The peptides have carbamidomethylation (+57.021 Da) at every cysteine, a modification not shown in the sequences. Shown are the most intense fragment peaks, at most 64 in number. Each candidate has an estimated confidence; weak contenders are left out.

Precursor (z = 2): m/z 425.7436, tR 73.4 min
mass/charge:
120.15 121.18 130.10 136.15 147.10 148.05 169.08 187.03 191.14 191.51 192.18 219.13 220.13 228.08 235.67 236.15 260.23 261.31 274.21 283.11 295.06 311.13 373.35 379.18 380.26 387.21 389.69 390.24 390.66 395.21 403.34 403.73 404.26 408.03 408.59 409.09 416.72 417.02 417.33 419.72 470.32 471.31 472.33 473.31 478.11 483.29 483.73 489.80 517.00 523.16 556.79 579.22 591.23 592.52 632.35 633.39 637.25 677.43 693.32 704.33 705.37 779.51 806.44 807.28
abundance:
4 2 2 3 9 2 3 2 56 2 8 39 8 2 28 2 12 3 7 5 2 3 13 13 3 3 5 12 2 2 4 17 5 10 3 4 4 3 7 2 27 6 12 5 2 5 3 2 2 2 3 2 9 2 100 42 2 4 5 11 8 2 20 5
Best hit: AFCVLLK (prob. 99%)
Elemental formula: C40H67N9O9S; Mass error: -6.6 ppm; Bonds covered: 6 of 6; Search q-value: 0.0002; Source protein: Uncharacterized protein (AB1Y20_009101, A0AB34K402); Position in protein: 604-610; Observed mass: 849.473 Da
Annotation: y_5 (632.35); a_2 (191.14); y_5+i (633.39); b_2 (219.13); y_3 (373.35); b_3 (379.18); y_6(2+) (390.24); y_4 (472.33); y_2 (260.23); b_6 (704.33); y_1 (147.10); b_5 (591.23); y_4+i (473.31); imm F (120.15); b_3+i (380.26); b_4 (478.11); y_6 (779.51); y_1-NH3 (130.10)

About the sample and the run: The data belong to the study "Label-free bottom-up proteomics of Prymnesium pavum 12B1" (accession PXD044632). This sample is of Prymnesium parvum origin. Experimental condition: strain: 12B1; material: lyophilized cell pellet; extract: tryptic peptides (urea/SDS lysate). Proteins were cut into peptides with trypsin. Setup: Orbitrap Fusion, CID. Low-resolution MS/MS; allow 0.5 m/z on fragment masses.